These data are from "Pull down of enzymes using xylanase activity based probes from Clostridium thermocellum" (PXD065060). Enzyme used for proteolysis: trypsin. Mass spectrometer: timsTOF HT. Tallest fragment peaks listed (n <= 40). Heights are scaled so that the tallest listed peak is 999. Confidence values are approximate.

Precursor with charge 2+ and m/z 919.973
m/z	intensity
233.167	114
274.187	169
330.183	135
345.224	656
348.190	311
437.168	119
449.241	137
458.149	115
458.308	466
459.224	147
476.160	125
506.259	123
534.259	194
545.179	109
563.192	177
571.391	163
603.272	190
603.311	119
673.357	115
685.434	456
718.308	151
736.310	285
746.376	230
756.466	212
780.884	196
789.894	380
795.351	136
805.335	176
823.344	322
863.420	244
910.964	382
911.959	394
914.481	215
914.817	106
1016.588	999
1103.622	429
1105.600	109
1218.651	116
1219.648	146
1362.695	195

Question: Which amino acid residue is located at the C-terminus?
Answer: R = arginine.

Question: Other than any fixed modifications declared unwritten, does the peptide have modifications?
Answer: Nope.

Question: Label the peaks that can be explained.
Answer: a2 = 233.167 | y2 = 274.187 | b3-H2O = 330.183 | y3 = 345.224 | b3 = 348.190 | y4 = 458.308 | b4-H2O = 459.224 | a5 = 506.259 | b5 = 534.259 | y5 = 571.391 | b6-H2O = 603.272 | y6 = 685.434 | b7-H2O = 718.308 | b7 = 736.310 | y14²⁺ = 746.376 | y7 = 756.466 | y15-H2O²⁺ = 780.884 | y15²⁺ = 789.894 | a8 = 795.351 | b8-H2O = 805.335 | b8 = 823.344 | y16²⁺ = 863.420 | precursor-H2O²⁺ = 910.964 | y9 = 1016.588 | y10 = 1103.622 | y11 = 1218.651 | y11 M+1 = 1219.648 | y13 = 1362.695

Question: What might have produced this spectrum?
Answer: LFSEGSDSPYANIIAVR [confident]